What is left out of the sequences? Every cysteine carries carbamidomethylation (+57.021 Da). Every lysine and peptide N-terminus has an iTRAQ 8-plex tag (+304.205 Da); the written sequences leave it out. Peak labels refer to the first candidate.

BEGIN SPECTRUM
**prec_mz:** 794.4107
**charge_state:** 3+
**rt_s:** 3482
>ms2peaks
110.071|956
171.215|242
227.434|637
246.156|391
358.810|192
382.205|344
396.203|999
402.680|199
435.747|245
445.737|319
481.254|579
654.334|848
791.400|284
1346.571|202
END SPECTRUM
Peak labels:
246.156: y2
654.334: b3
791.400: b4
396.203: b4++
445.737: b5++
481.254: b6++
110.071: imm. H
Top hit: FSDHVALLSVFQAWDDAR (prob. 90%)
Mods: only the fixed ones; Elemental formula: C102[13C]7H161N28[15N]O31; Calculated mass: 2380.2118 Da; Error: -0.7 ppm; Explained intensity: 68%; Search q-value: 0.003; Organism: Capra hircus; Neutral mass: 2380.210 Da

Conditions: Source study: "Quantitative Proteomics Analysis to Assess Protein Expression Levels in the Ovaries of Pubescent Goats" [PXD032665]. Organism of origin: Capra hircus. Recorded for this sample: strain: Anhui white goat; material: ovary; itraq mix: prepubertal and pubertal ovaries. The proteins underwent trypsin digestion. Acquisition was done on Q Exactive HF.